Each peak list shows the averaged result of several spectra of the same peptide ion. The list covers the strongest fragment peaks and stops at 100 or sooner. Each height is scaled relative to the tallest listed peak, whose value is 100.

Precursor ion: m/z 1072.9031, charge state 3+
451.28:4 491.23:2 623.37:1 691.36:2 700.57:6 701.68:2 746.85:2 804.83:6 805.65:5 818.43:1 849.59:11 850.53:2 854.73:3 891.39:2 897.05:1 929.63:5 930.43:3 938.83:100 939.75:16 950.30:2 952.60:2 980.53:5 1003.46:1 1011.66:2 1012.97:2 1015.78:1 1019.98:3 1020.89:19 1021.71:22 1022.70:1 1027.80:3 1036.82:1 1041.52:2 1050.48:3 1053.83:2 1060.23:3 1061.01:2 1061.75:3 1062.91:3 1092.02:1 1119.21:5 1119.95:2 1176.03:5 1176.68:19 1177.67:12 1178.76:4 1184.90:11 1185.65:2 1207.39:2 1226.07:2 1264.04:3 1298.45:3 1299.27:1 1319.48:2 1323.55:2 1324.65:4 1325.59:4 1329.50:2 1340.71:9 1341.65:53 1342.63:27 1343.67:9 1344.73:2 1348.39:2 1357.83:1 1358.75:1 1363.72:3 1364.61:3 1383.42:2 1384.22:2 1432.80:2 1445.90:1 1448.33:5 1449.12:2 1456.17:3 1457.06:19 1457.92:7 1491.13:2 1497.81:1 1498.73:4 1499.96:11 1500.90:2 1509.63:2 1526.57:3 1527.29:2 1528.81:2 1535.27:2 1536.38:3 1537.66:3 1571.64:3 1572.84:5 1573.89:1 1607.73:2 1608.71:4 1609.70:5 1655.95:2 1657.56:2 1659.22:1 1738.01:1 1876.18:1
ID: (+304.21)-WAENFC(+57.02)NDPAVK(+304.21)PVMPETAK(+304.21)
Probability correct: 0.99
Modifications: an iTRAQ 8-plex tag on the N-terminus, carbamidomethylation on C6, an iTRAQ 8-plex tag on K12 and an iTRAQ 8-plex tag on K20
Elemental formula: C123[13C]21H226N35[15N]3O40S2
Share of listed intensity explained: 54%
From protein: Glutathione S-transferase U17 (GSTU17, Q9FUS8)
Location: 194-213
Organism: Arabidopsis thaliana
Stretches of unproven order: A2-E3, N4-D8, P9-A10, P13-V14, P16-A19
Matched peaks: y(1) +K(+304.21) = 451.28 | y(5) = 849.59 | y(6) +M = 980.53 | y(8) +PV = 1176.68 | y(10)²⁺ +VK(+304.21) = 854.73 | y(12) +PA = 1876.18 | y(12)²⁺ = 938.83 | y(19)²⁺ = 1363.72 | b(3) +(+304.21)-WAE = 691.36 | b(8) = 1341.65 | b(11) +PAV = 1608.71 | b(12)²⁺ +K(+304.21) = 1020.89 | b(14)²⁺ +PV = 1119.21 | b(15)²⁺ +M = 1184.90 | y(7)-H2O = 1061.75 | y(12)-H2O²⁺ = 929.63 | b(8)-H2O = 1323.55 | b(8)-NH3 = 1324.65 | y(5) 13C = 850.53 | y(8) 13C = 1177.67 | b(8) 13C = 1342.63 | b(11) 13C = 1609.70

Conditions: The sample analysed here came from Arabidopsis thaliana. MS2 fragmentation method: CID. Fragment masses are of low resolution, good to about 0.5 m/z.